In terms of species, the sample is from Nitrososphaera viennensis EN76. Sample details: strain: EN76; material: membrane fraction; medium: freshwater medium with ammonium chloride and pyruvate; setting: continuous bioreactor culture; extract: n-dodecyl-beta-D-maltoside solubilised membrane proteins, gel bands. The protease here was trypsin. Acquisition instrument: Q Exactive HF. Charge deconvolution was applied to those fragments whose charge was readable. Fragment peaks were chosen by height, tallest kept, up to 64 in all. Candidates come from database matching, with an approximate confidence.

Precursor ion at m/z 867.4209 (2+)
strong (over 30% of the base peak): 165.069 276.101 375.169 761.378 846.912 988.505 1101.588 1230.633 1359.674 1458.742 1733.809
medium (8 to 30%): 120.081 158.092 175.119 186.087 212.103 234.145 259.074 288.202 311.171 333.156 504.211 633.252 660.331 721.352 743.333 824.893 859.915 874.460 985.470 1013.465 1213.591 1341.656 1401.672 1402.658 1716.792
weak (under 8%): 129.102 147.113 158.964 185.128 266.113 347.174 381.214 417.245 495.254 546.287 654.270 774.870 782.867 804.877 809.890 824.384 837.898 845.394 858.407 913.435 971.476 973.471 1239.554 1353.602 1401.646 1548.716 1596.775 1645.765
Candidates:
- M[Oxidation]QVEELNITNEELR, 0.99
Mods: oxidation on M1
Chemical formula: C71H120N20O28S
Calculated mass: 1732.8302 Da
Precursor error: -1.7 ppm
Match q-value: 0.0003
Species: Nitrososphaera viennensis
Measured neutral mass: 1732.827 Da
Order taken from the database: M1-Q2
Peak identities: 175.119 y1 | 288.202 y2 | 417.245 y3 | 546.287 y4 | 660.331 y5 | 761.378 y6 | 874.460 y7 | 988.505 y8 | 1101.588 y9 | 1230.633 y10 | 1359.674 y11 | 1458.742 y12 | 276.101 b2 | 375.169 b3 | 504.211 b4 | 633.252 b5 | 973.471 b8 | 158.092 y1-NH3 | 971.476 y8-NH3 | 1341.656 y11-H2O | 212.103 b2-CH4SO | 259.074 b2-NH3 | 311.171 b3-CH4SO | 347.174 a3